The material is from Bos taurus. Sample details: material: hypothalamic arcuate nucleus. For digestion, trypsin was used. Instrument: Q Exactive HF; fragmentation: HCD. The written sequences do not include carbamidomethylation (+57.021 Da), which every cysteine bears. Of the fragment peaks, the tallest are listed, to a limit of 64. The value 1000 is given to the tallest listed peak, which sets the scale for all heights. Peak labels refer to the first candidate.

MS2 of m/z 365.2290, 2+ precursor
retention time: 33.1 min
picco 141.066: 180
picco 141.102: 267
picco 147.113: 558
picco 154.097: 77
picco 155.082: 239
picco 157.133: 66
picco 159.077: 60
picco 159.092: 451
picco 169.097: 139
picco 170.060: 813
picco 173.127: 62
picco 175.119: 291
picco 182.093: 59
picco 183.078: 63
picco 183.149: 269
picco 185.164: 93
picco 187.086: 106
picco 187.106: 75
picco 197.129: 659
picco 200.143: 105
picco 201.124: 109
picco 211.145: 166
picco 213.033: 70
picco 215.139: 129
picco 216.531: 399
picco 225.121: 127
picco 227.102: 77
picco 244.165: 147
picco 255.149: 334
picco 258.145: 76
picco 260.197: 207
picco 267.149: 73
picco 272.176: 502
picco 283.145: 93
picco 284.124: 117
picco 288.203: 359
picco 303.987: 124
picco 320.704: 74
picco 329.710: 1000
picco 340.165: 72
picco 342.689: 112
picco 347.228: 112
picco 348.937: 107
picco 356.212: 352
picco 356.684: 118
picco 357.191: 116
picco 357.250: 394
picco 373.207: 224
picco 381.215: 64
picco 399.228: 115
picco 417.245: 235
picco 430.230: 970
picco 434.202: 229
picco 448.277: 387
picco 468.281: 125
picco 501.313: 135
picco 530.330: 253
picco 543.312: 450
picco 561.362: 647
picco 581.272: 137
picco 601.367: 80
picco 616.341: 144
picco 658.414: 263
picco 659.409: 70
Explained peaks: 147.11: y1 +K | 260.20: y2 +L | 347.23: y3 +S | 448.28: y4 +T | 561.36: y5 +L | 658.41: y6 +P | 329.71: y6(2+) | 169.10: b2 +AP | 272.18: y5-H2O(2+) | 320.70: y6-H2O(2+) | 141.10: a2
Potential peptides:
1. APLTSLK (0.99)
PTMs: none
Monoisotopic mass: 728.4432 Da
Protein: WD repeat-containing protein 37 (WDR37, A0ABI0NSG5)
Species: Bos taurus